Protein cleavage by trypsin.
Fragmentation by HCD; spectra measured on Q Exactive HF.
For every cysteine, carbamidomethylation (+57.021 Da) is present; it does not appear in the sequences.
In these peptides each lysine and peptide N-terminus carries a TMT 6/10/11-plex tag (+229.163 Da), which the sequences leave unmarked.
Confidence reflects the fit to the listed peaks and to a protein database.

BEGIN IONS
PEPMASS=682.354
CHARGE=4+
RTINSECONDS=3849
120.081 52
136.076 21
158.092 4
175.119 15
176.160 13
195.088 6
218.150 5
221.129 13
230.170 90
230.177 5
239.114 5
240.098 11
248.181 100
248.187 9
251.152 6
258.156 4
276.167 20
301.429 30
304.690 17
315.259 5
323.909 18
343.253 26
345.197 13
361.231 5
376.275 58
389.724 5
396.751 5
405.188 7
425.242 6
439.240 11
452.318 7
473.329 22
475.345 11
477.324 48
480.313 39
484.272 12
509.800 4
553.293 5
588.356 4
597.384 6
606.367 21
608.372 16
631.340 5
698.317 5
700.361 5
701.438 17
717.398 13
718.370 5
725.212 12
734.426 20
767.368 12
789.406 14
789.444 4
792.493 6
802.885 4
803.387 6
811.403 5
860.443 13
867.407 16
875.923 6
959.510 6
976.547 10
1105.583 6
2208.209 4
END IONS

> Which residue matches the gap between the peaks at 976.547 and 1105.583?
That is a gap of 129.036, so it matches glutamate (E) (residue mass 129.043).

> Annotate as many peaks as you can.
376.28 y1 | 477.32 y2 | 606.37 y3 | 734.43 y4 | 345.20 b1 | 251.15 b2 2+ | 439.24 b6 2+ | 976.55 b7 | 1105.58 b8 | 553.29 b8 2+ | 811.40 b12 2+ | 875.92 b13 2+ | 588.36 y3-H2O | 484.27 b2-NH3 | 631.34 b3-NH3 | 718.37 b4-NH3 | 789.41 b5-NH3 | 860.44 b6-NH3 | 959.51 b7-NH3 | 767.37 b11-NH3 2+ | 802.89 b12-NH3 2+ | 867.41 b13-NH3 2+ | 120.08 F immonium | 230.17 cleaved tag | 803.39 b12-NH3 2+ isotope

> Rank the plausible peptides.
1) DRFSAAVEECRAELEQETK (prob. 0.99)